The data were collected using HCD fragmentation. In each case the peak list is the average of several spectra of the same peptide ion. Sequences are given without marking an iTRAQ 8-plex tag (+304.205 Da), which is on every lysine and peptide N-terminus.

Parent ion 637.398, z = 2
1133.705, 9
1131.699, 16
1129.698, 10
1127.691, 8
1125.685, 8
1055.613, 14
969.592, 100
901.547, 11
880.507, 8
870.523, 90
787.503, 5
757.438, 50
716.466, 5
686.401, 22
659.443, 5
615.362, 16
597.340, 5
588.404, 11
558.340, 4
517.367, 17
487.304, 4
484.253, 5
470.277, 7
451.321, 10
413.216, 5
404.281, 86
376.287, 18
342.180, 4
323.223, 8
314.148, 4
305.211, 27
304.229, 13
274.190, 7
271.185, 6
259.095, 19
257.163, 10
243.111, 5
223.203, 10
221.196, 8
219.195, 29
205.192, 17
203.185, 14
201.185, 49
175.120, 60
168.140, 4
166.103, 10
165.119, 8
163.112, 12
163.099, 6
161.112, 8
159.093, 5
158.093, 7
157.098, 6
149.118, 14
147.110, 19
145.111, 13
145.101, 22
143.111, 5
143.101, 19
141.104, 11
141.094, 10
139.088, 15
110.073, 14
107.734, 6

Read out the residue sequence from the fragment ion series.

The precursor at m/z 637.398, charge 2+, has a neutral mass of 1272.781 Da.

y series, read from the C-terminus, starting from water plus a proton (19.018):
y1 175.120: +156.102 = R
y2 274.190: +99.070 = V
y4 487.304: +213.114 = a gap consistent with G + R, or N + V
y5 558.340: +71.036 = A
y6 615.362: +57.022 = G
y7 686.401: +71.039 = A
y8 757.438: +71.037 = A
y9 870.523: +113.085 = L/I
The last y ion falls 403.27 short of MH+, which corresponds to V with the terminal +304.21

b series read N-terminus first; origin at a proton (1.007):
b1 404.281: +403.274 = V with the terminal +304.21
b2 517.367: +113.086 = L/I
b3 588.404: +71.037 = A
b4 659.443: +71.039 = A
b5 716.466: +57.023 = G
b6 787.503: +71.037 = A
b7 901.547: +114.044 = N
Beyond the last b ion, up to the whole peptide (MH+, less water): 354.23 = residues not identified by this step

The complement of y 274.190 lies 99.06 from b 901.547: V

The peptide comes out as VIAAGANVVR, calculated mass 1272.782 Da. The masses do not tell L from I, so that choice is not read from the ladders.

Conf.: 99%
Ions assigned:
y1 175.12
y2 274.19
y4 487.30
y5 558.34
y6 615.36
y7 686.40
y8 757.44
y9 870.52
b1 404.28
b2 517.37
b3 588.40
b4 659.44
b5 716.47
b6 787.50
b7 901.55
y1-NH3 158.09
y2-NH3 257.16
y4-NH3 470.28
a1 376.29
int. GAN 243.11
int. AGAN 314.15
int. GANV 342.18
tag ion 305.21